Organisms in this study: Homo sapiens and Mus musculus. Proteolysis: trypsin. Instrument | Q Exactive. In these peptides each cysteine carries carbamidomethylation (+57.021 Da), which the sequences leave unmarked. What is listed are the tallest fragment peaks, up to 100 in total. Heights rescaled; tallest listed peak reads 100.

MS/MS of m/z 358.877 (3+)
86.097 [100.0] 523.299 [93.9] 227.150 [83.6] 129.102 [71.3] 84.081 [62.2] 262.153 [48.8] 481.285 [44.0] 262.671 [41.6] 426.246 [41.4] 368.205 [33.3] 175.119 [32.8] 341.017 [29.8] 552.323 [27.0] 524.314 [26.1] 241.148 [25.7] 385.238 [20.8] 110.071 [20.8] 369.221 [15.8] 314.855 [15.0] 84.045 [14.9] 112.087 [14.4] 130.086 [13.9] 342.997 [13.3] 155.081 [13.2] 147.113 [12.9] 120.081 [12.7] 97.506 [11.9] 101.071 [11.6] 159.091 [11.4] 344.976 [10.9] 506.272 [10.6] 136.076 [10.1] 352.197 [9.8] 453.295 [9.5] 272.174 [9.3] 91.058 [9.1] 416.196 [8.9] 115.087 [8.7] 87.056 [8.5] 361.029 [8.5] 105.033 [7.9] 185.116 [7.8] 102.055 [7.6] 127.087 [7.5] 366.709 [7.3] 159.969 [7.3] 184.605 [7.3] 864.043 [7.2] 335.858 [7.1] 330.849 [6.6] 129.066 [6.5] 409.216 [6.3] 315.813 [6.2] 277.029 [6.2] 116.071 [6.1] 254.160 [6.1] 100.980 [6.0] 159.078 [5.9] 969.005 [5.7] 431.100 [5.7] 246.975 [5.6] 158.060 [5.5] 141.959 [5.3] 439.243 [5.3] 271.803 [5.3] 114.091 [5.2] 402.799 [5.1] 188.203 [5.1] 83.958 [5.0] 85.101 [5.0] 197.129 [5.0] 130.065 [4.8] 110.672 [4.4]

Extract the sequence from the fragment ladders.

The 3+ precursor at m/z 358.877 corresponds to a neutral mass of 1073.609 Da.

y ladder as read from the C-terminus, with water plus a proton (19.018) as the base:
y1 175.119: +156.101 = R
y2 272.174: +97.055 = P
y3 369.221: +97.047 = P
y4 426.246: +57.025 = G
y5 523.299: +97.053 = P
Gap from the last y ion to MH+: 551.32 = a gap, not read here

b ladder (N-terminus first), start = proton (1.007):
b2 254.160: +253.153 = tentatively P + R, order unknown
b3 368.205: +114.045 = N
b4 481.285: +113.080 = L/I
b5 552.323: +71.038 = A

From these steps alone: [253.153 Da]NLAPGPPR. I and L are not distinguished.

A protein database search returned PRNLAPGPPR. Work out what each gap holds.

PR weighs 253.154, for the gap of 253.153.
Total: 1073.609 Da calculated, 1073.609 Da from the precursor.

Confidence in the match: 0.99
Annotated peaks: {"imm. L/I": 86.10, "y5": 523.30, "y5++": 262.15, "b4": 481.29, "y4": 426.25, "b3": 368.21, "y1": 175.12, "b5": 552.32, "b4++": 241.15, "y3": 369.22, "imm. R-NH3": 112.09, "int(PG)": 155.08, "y5-NH3": 506.27, "y3-NH3": 352.20, "a4": 453.30, "y2": 272.17, "imm. N": 87.06, "y3++": 185.12, "int(PG-CO)": 127.09, "b3++": 184.61, "y4-NH3": 409.22, "b2": 254.16}